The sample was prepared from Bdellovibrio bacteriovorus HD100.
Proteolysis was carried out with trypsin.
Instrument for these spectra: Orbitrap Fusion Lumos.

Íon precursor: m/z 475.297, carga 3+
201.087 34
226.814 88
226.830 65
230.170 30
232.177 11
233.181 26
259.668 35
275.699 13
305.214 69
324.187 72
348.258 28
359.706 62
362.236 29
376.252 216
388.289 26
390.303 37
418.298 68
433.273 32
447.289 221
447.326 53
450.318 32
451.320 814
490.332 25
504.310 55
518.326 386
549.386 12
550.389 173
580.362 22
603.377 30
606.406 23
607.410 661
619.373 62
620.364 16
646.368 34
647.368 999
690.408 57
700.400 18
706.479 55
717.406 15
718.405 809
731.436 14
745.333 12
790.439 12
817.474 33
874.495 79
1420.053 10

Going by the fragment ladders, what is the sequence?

The neutral mass is 1422.869 Da for the 3+ precursor at m/z 475.297.

Here is the y series, read from the C-terminus and starting from water plus a proton (19.018):
y1 451.320: +432.302 = K(+304.21)
y2 550.389: +99.069 = V
y3 607.410: +57.021 = G
y4 706.479: +99.069 = V
Gap between the last y ion and the whole peptide (MH+): 717.40 = unidentified residues

Reading the b ions from the N-terminus, with a proton (1.007) as the start:
b1 376.252: +375.245 = A with the terminal +304.21
b2 447.289: +71.037 = A
b3 518.326: +71.037 = A
b4 647.368: +129.042 = E
b5 718.405: +71.037 = A
b6 817.474: +99.069 = V
b7 874.495: +57.021 = G
Interval from the last b ion to the full peptide (MH+ less H2O): 531.37 = maybe K(+304.21) + V; order not shown

Record: peptide [TMTpro]-AAAEAVGVK[TMTpro], matched; mass 1422.869 Da, calculated.

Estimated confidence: 0.99
Fragment matches:
mz,ion
201.087,internal AE
275.699,y2(2+)
305.214,whole tag
348.258,a1
376.252,b1
447.289,b2
451.320,y1
490.332,a3
518.326,b3
550.389,y2
607.410,y3
619.373,a4
647.368,b4
690.408,a5
700.400,b5-H2O
706.479,y4
718.405,b5
817.474,b6
874.495,b7